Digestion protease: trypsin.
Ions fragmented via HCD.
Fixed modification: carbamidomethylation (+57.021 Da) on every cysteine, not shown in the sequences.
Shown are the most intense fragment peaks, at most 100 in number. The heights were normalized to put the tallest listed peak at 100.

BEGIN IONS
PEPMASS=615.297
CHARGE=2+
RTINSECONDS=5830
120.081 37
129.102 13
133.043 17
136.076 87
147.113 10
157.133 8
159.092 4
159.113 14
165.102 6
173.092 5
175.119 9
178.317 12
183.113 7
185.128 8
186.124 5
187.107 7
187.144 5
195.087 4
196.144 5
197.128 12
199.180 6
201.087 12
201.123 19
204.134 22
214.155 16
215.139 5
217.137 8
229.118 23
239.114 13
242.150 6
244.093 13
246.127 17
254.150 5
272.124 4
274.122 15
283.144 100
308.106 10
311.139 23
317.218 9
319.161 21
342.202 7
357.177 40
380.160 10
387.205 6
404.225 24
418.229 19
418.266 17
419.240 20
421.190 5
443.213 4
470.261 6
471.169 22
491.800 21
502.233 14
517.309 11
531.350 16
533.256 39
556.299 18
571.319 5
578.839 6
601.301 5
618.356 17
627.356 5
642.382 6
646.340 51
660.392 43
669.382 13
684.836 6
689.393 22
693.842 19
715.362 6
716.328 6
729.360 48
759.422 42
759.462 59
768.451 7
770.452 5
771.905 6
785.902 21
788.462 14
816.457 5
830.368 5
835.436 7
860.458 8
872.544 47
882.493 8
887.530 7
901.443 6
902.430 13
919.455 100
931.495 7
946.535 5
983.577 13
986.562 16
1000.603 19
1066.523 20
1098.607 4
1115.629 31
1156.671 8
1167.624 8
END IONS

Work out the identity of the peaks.
147.113 y1, 204.134 y2, 319.161 y3, 418.229 y4, 533.256 y5, 646.340 y6, 759.422 y7, 919.455 y8, 1066.523 y9, 311.139 b2, 471.169 b3, 129.102 y1-H2O, 186.124 y2-H2O, 187.107 y2-NH3, 901.443 y8-H2O, 902.430 y8-NH3, 283.144 a2, 272.124 int(VDG), 342.202 int(LLD), 387.205 int(CLL), 421.190 int(FCL), 443.213 int(LDVD), 502.233 int(CLLD), 120.081 immonium F, 133.043 immonium C(cam), 136.076 immonium Y

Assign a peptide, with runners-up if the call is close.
{"YFCLLDVDGK": 0.99}
Likely co-fragmented peptide: IDQLVELTGLK/2 at m/z 614.86, with 229.118 b2, 317.218 y3, 357.177 b3, 418.266 y4, 470.261 b4, 531.350 y5, 660.392 y6, 759.462 y7, 872.544 y8, 1000.603 y9, 1115.629 y10